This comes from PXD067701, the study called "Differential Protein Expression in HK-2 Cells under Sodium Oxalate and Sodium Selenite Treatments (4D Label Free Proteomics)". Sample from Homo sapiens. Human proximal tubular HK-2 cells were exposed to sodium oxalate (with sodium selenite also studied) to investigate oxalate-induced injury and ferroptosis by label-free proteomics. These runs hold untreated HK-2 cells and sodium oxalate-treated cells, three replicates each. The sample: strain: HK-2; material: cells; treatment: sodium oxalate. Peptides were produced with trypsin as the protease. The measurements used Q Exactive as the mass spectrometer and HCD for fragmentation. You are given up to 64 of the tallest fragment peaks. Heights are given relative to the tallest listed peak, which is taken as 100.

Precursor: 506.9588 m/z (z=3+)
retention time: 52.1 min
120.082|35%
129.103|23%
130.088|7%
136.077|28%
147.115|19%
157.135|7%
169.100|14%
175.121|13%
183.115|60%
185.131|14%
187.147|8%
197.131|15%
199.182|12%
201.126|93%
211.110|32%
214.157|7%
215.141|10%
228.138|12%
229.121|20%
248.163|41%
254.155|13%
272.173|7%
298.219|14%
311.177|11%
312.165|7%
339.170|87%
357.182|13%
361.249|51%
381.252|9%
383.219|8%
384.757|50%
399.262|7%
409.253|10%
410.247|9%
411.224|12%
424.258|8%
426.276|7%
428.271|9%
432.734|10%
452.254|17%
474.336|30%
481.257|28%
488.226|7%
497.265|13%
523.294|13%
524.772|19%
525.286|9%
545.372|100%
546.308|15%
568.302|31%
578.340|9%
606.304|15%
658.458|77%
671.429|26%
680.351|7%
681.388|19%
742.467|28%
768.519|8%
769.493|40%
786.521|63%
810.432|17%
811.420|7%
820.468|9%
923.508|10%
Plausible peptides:
  QSIVPALEIANAHR (prob. 90%)
Modified residues: none
Molecular formula: C66H111N21O20
Theoretical neutral mass: 1517.8314 Da
Mass error: +15.2 ppm
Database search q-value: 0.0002
Species: Homo sapiens
Ion assignments: 175.121 (y(1)), 383.219 (y(3)), 497.265 (y(4)), 568.302 (y(5)), 681.388 (y(6)), 810.432 (y(7)), 546.308 (y(10)^2), 311.177 (b(3)-H2O), 410.247 (b(4)-H2O), 578.340 (b(6)-H2O), 820.468 (b(8)-H2O)